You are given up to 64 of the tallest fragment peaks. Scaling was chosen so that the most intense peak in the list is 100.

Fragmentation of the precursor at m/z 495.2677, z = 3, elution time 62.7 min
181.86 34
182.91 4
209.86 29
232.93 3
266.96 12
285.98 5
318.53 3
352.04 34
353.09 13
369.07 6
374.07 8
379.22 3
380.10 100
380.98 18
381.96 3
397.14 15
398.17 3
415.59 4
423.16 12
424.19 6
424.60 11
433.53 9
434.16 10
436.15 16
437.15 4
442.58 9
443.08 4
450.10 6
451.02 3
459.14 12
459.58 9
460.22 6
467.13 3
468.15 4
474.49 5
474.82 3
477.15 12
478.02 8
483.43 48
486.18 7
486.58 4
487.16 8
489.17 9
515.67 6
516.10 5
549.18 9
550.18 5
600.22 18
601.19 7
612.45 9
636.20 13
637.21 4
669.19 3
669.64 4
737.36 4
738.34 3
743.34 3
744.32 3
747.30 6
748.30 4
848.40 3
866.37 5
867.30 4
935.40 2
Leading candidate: KGSDVIFTSINFR
Conf.: confident, 99%
Not ruled out: none found
Mods: none
Formula: C67H106N18O20
Precursor mass error: -1.2 ppm
Neutral mass: 1482.781 Da
Peak annotations:
| m/z | ion |
|---|---|
| 318.53 | y5^2 |
| 369.07 | y6^2 |
| 374.07 | b7^2 |
| 424.60 | b8^2 |
| 434.16 | y7-17^2 or y7-18^2 |
| 436.15 | y3 |
| 437.15 | y3 iso1 |
| 442.58 | y7^2 |
| 459.14 | a5 or b9-18^2 |
| 468.15 | b9^2 |
| 487.16 | b5 |
| 489.17 | precursor-18^3 |
| 549.18 | y4 |
| 600.22 | b6 |
| 601.19 | b6 iso1 |
| 636.20 | y5 |
| 637.21 | y5 iso1 |
| 737.36 | y6 |
| 747.30 | b7 |
| 748.30 | b7 iso1 |
| 848.40 | b8 |
| 866.37 | y7-18 |
| 935.40 | b9 |

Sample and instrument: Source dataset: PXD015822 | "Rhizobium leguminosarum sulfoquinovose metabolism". The material is from Rhizobium cf. leguminosarum. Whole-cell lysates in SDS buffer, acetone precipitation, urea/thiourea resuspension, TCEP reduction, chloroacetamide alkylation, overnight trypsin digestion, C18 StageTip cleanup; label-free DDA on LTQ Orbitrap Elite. Conditions of this sample: material: whole cell lysate; treatment: sulfoquinovose. Protease for the digest: trypsin. Run on LTQ Orbitrap Elite, fragmented with CID. Expect fragment mass errors of up to 0.5 m/z.